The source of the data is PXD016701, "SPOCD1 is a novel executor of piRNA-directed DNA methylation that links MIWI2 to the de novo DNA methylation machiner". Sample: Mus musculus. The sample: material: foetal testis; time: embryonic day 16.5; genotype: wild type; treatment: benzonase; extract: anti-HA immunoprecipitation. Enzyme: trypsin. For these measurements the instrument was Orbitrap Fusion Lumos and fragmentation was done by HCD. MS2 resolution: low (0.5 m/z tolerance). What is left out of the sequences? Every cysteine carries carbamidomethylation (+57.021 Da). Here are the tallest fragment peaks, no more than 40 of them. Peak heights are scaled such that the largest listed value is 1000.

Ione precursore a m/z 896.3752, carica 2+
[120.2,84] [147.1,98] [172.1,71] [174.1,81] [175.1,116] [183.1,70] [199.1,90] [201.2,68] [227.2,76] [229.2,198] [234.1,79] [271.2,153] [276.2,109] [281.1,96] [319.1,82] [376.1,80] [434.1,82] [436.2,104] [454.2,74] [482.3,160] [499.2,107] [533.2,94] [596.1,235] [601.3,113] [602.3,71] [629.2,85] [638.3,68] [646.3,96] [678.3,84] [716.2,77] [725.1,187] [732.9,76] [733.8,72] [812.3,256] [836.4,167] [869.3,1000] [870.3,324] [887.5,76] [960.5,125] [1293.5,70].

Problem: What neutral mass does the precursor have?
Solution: First m/z − 1.00728, then × 2: 1790.736 Da.

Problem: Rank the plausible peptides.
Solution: LDVGNFSW(kyn)GSECCTR
Reliability: 0.90

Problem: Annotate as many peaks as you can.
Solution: [(175.1, "y1+"), (276.2, "y2+"), (436.2, "y3+"), (596.1, "y4+"), (725.1, "y5+"), (812.3, "y6+"), (869.3, "y7+"), (1293.5, "y10+"), (732.9, "y12++"), (229.2, "b2+"), (499.2, "b5+"), (646.3, "b6+"), (638.3, "y10-H2O++"), (482.3, "b5-NH3+"), (629.2, "b6-NH3+"), (201.2, "a2+"), (887.5, "p-H2O++"), (120.2, "imm F"), (870.3, "y7+ iso1")]

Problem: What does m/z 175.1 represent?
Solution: The peak at m/z 175.1 is y1+: the last residue (R), charge 1+.

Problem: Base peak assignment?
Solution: m/z 869.3 is identified as y7+, representing the last 7 residues (GSECCTR), charge 1+.